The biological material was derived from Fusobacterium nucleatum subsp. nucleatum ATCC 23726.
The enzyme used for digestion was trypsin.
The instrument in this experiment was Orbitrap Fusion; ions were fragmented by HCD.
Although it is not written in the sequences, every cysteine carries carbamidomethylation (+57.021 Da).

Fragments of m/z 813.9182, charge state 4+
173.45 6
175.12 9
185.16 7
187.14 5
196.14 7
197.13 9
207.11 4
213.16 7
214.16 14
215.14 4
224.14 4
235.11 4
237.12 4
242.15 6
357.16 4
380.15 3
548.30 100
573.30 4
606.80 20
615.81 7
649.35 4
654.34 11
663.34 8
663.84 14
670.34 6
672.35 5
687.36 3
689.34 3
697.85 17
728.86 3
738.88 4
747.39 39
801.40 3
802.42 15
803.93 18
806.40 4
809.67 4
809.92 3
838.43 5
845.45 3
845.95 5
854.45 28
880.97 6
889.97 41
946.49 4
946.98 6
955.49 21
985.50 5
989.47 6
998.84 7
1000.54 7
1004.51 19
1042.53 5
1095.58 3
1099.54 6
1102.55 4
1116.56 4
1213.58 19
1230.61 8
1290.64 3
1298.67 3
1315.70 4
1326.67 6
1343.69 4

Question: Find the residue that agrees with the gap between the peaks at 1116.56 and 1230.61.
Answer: It works out to 114.05, which fits asparagine (N) (residue mass 114.04).

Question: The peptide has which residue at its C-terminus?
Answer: R, arginine.

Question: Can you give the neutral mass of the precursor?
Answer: That works out to 3251.644 Da: (m/z − 1.00728) × 4.

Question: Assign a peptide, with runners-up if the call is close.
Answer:
1) QLGMTRPAFGGNLMATIVSPDHRPQMATVR - 99%

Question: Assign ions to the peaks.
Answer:
y1	175.12
internal-IV-28	185.16
internal-TI-28	187.14
internal-TI-18	197.13
internal-IV	213.16
a2	214.16
internal-TI	215.14
b2-18	224.14
b2	242.15
internal-PQM	357.16
y9(2+)	548.30
b12-18(2+)	606.80
b12(2+)	615.81
y11(2+)	654.34
b13-18(2+)	663.34
b13-17(2+)	663.84
b6-17	670.34
b13(2+)	672.35
b6	687.36
y12-17(2+)	689.34
y12(2+)	697.85
b14-18(2+)	728.86
y13-17(2+)	738.88
y13(2+)	747.39
y7	802.42
y14(2+)	803.93
precursor-17(4+)	809.67
precursor-17(4+) 13C	809.92
b8-17	838.43
y15-18(2+)	845.45
y15-17(2+)	845.95
y15(2+)	854.45
y16-18(2+)	880.97
y16(2+)	889.97
y17-18(2+)	946.49
y17-17(2+)	946.98
y17(2+)	955.49
y27(3+)	985.50
y28(3+)	1004.51
y9	1095.58
b11-17	1099.54
b11	1116.56
b12-17	1213.58
b12	1230.61
y11-17	1290.64
a13	1315.70
b13-17	1326.67
b13	1343.69

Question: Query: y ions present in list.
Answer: y1, y7, y9, y11, y12, y13, y14, y15, y16, y17, y27 and y28.

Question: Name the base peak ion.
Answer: The peak at m/z 548.30 is y9(2+): the last 9 residues (HRPQMATVR), charge 2+.

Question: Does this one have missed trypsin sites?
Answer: Zero.